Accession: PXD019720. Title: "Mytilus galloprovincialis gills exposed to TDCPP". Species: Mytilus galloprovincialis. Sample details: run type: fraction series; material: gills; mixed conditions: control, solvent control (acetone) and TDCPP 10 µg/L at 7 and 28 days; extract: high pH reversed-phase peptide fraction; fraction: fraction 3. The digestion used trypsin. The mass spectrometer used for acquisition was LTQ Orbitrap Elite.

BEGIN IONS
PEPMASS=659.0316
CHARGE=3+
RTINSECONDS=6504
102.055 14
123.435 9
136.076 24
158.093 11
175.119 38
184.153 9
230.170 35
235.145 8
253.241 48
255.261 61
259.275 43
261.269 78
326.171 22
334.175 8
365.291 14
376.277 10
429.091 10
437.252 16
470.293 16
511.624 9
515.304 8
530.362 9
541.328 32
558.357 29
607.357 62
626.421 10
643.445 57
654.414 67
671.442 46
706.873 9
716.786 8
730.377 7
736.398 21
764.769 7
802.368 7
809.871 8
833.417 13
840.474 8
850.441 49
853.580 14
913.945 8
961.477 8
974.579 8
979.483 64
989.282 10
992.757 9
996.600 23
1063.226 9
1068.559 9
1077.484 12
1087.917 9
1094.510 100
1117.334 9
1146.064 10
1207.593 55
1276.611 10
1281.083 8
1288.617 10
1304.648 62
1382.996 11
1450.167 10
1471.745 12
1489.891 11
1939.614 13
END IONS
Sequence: (+229.16)-RTALPLDENEGIYVR (low); or (+229.16)-RTAIPLDENEGIYVR (low)
Mass alone cannot separate the I and L versions.
Precursor neutral mass: 1974.073 Da
Fragment assignments, assuming the first: y9 at 1094.510, b4-NH3 at 654.414, y8 at 979.483, y11 at 1304.648, y5 at 607.357, a4 at 643.445, y10 at 1207.593, y7 at 850.441, b4 at 671.442, y1 at 175.119, tag ion at 230.170, b3-NH3 at 541.328, b3 at 558.357, Imm-Y at 136.076, b7 at 996.600, internal-PLD at 326.171, y6 at 736.398, y3 at 437.252, b2-NH3 at 470.293, Imm-E at 102.055, y7-NH3 at 833.417, y13-NH3 at 1471.745, y9-NH3 at 1077.484, y1-NH3 at 158.093, a3 at 530.362, y8-H2O at 961.477, internal-GIY at 334.175